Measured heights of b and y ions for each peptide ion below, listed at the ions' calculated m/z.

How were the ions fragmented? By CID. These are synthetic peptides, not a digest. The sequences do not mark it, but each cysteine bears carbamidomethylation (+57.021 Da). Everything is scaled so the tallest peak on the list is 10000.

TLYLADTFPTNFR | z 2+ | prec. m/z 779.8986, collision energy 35
322.187   432 (y2)
378.202   1132 (b3)
391.203   22 (y6++)
436.230   212 (y3)
491.286   695 (b4)
499.241   131 (y8++)
537.278   445 (y4)
562.324   1108 (b5)
591.301   120 (y10++)
634.331   10000 (y5)
672.833   3198 (y11++)
677.350   981 (b6)
729.375   63 (y12++)
882.447   1481 (y7)
925.467   3733 (b8)
997.474   3711 (y8)
1022.519   223 (b9)
1068.511   3167 (y9)
1123.567   78 (b10)
1181.595   1365 (y10)
1237.610   387 (b11)
1344.658   410 (y11)
1384.678   238 (b12)

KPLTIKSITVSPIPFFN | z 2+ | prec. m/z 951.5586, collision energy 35
280.129   288 (y2)
339.239   86 (b3)
427.198   98 (y3)
440.287   106 (b4)
441.295   24 (b8++)
524.250   6211 (y4)
541.353   35 (b10++)
553.371   521 (b5)
584.869   51 (b11++)
633.395   133 (b12++)
637.334   245 (y5)
675.377   50 (y12++)
681.466   417 (b6)
689.937   559 (b13++)
734.387   1160 (y6)
738.463   290 (b14++)
768.498   123 (b7)
782.443   68 (y14++)
811.998   1312 (b15++)
821.419   4568 (y7)
881.582   1254 (b8)
885.532   4568 (b16++)
887.511   408 (y16++)
920.488   455 (y8)
982.630   396 (b9)
1021.535   551 (y9)
1081.698   6938 (b10)
1134.619   119 (y10)
1168.730   2473 (b11)
1221.651   153 (y11)
1265.783   98 (b12)
1349.746   353 (y12)
1378.867   10000 (b13)
1462.830   88 (y13)
1475.920   24 (b14)
1563.878   185 (y14)
1622.988   54 (b15)
1676.962   186 (y15)
1770.056   2 (b16)
1774.015   46 (y16)

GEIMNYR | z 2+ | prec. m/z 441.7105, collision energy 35
175.119   1478 (y1)
187.071   3367 (b2)
292.136   61 (y4++)
300.155   3992 (b3)
338.182   1159 (y2)
348.679   8198 (y5++)
413.200   1910 (y6++)
431.196   1595 (b4)
452.225   3979 (y3)
545.239   772 (b5)
583.266   9922 (y4)
696.350   10000 (y5)
708.302   308 (b6)

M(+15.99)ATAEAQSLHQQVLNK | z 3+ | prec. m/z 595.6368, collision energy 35
219.080   2357 (b2)
237.158   20 (y4++)
261.156   245 (y2)
301.187   15 (y5++)
320.127   439 (b3)
365.216   25 (y6++)
374.240   399 (y3)
391.165   130 (b4)
433.746   627 (y7++)
473.308   190 (y4)
490.288   203 (y8++)
520.207   513 (b5)
528.743   83 (b10++)
533.804   727 (y9++)
591.244   29 (b6)
592.772   8 (b11++)
601.367   122 (y5)
633.352   2913 (y11++)
656.801   117 (b12++)
697.873   3284 (y12++)
706.335   189 (b13++)
719.303   81 (b7)
729.425   397 (y6)
733.392   8257 (y13++)
762.877   162 (b14++)
783.915   10000 (y14++)
806.335   72 (b8)
819.434   1393 (y15++)
819.899   1393 (b15++)
866.484   411 (y7)
919.419   43 (b9)
979.568   62 (y8)
1056.478   7 (b10)
1066.600   117 (y9)
1184.536   3 (b11)
1194.659   48 (y10)
1265.696   19 (y11)
1312.595   5 (b12)
1394.739   2 (y12)
1411.663   2 (b13)
1465.776   2 (y13)

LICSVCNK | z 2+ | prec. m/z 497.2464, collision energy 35
147.113   17 (y1)
227.175   1721 (b2)
260.631   4 (y4++)
261.156   168 (y2)
384.162   2651 (y6++)
387.206   1278 (b3)
421.186   845 (y3)
440.704   652 (y7++)
474.238   239 (b4)
520.255   474 (y4)
573.307   293 (b5)
607.287   2296 (y5)
733.337   164 (b6)
767.317   10000 (y6)
847.380   114 (b7)
880.402   132 (y7)